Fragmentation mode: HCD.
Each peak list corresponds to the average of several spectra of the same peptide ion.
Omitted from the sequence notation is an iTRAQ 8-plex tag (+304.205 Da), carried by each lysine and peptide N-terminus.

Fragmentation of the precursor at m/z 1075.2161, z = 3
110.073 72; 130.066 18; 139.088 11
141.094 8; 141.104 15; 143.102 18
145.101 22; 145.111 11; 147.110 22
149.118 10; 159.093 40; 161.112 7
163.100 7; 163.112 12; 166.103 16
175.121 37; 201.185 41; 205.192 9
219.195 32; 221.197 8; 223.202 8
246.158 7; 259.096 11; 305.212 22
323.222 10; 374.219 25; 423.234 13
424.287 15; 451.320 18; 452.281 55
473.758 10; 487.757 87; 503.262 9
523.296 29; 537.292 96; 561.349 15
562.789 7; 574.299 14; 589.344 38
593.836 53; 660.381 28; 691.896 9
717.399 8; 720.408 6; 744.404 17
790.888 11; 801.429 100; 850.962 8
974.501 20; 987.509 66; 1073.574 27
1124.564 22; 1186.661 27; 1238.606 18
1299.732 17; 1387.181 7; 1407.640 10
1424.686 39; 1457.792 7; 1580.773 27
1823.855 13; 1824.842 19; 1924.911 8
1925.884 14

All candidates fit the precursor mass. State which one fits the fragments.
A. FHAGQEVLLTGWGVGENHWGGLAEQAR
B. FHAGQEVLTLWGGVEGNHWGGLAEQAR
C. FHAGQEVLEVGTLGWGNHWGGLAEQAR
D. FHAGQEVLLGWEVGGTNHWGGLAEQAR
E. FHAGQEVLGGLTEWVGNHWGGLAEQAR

Best fit: A

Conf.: 99%
Annotation:
mz,ion
801.43,y8
537.29,b7++
487.76,b6++
110.07,H immonium
987.51,y9
452.28,b1
593.84,b8++
159.09,W immonium
1424.69,y13
589.34,b2
175.12,y1
660.38,b3
1073.57,b7
1580.77,y15
1186.66,b8
374.22,y3
305.21,cleaved tag
1124.56,y10
974.50,b6
1824.84,y17 isotope
1238.61,y11
1299.73,b9
744.40,y7
424.29,a1
561.35,a2
1925.88,y18 isotope
574.30,y5
1823.86,y17
423.23,b5++
790.89,y15++
1407.64,y13-NH3
691.90,b10-H2O++
503.26,y4
850.96,b13++
717.40,b4
1924.91,y18
562.79,y10++
246.16,y2
1457.79,b11
720.41,b11-H2O++